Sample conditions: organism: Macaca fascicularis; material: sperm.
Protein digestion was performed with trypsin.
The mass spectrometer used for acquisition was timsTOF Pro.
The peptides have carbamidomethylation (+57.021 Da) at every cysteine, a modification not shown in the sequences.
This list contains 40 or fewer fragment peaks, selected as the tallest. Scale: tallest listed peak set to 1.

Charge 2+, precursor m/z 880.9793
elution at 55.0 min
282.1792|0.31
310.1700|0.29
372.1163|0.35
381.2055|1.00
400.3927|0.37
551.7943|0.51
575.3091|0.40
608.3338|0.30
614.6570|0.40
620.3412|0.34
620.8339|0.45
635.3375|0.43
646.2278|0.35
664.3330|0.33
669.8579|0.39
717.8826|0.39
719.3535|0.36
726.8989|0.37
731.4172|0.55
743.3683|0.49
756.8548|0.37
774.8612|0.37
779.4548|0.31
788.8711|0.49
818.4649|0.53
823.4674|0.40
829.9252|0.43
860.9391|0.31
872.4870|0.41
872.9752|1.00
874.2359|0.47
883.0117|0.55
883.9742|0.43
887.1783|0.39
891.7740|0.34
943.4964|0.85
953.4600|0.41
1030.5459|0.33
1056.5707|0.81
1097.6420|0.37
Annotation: 310.1700 is y2; 381.2055 is y3; 608.3338 is y5; 818.4649 is y7; 1030.5459 is y9; 575.3091 is b5; 731.4172 is b6; 943.4964 is b8; 1056.5707 is b9; 717.8826 is b13-NH3^2; 872.4870 is parent-NH3^2
Match: LSFLNRPDLPNLAYK
Probability: 0.75
Precursor neutral mass: 1759.944 Da